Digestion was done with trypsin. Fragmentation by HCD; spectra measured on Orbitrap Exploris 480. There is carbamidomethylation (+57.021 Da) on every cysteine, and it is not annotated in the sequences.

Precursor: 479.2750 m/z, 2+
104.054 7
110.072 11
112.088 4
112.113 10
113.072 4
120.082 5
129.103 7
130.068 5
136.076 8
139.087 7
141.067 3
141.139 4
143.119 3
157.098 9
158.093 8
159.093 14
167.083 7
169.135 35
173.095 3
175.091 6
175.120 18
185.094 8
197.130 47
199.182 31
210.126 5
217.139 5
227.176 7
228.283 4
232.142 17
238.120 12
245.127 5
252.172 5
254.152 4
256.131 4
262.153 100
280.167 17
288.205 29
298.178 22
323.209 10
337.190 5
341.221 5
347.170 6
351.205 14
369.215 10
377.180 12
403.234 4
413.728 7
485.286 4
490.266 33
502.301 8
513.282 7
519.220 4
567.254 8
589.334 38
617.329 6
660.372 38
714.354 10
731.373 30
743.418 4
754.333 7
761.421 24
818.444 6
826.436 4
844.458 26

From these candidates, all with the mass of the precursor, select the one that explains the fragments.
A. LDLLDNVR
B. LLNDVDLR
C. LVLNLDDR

B = LLNDVDLR.

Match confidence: 0.99
Peak assignments:
112.088	immonium R-NH3
158.093	y1-NH3
175.120	y1
199.182	a2
227.176	b2
288.205	y2
323.209	b3-H2O
341.221	b3
403.234	y3
413.728	y7-H2O++
502.301	y4
617.329	y5
731.373	y6
844.458	y7